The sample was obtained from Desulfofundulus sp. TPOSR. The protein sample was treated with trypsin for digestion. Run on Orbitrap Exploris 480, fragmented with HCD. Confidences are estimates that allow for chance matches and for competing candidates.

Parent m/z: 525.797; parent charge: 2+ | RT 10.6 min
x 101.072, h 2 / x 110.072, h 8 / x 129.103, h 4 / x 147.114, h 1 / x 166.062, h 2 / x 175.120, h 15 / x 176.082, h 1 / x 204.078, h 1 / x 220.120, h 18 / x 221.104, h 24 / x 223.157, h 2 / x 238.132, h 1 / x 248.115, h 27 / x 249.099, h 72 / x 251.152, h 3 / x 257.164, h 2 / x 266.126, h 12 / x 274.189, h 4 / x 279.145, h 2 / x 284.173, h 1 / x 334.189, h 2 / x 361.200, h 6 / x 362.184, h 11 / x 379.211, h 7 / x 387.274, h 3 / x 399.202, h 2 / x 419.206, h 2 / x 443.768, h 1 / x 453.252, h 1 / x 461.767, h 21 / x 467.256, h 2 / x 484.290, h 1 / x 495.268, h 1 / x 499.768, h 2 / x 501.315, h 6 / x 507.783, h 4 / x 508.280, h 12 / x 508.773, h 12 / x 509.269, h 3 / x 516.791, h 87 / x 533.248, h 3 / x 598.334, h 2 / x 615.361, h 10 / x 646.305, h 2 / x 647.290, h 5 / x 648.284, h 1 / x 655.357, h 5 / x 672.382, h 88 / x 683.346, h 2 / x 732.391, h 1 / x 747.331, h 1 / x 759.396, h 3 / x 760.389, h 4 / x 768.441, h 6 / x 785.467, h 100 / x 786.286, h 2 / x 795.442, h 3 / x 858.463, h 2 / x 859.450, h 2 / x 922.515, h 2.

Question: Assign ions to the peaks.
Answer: 175.120 -> y1, 274.189 -> y2, 387.274 -> y3, 501.315 -> y4, 615.361 -> y5, 672.382 -> y6, 785.467 -> y7, 461.767 -> y8++, 266.126 -> b2, 379.211 -> b3, 257.164 -> y2-NH3, 484.290 -> y4-NH3, 598.334 -> y5-NH3, 655.357 -> y6-NH3, 768.441 -> y7-NH3, 453.252 -> y8-NH3++, 248.115 -> b2-H2O, 249.099 -> b2-NH3, 361.200 -> b3-H2O, 362.184 -> b3-NH3, 419.206 -> b4-NH3, 533.248 -> b5-NH3, 646.305 -> b6-H2O, 647.290 -> b6-NH3, 759.396 -> b7-H2O, 858.463 -> b8-H2O, 859.450 -> b8-NH3, 101.072 -> a1, 238.132 -> a2, 516.791 -> precursor-H2O++, 223.157 -> int HL-CO, 251.152 -> int HL, 399.202 -> int LGNN, 110.072 -> immonium H

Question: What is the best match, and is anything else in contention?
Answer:
1) QHLGNNIVR, 99%

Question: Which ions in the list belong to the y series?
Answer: y1, y2, y3, y4, y5, y6, y7 and y8.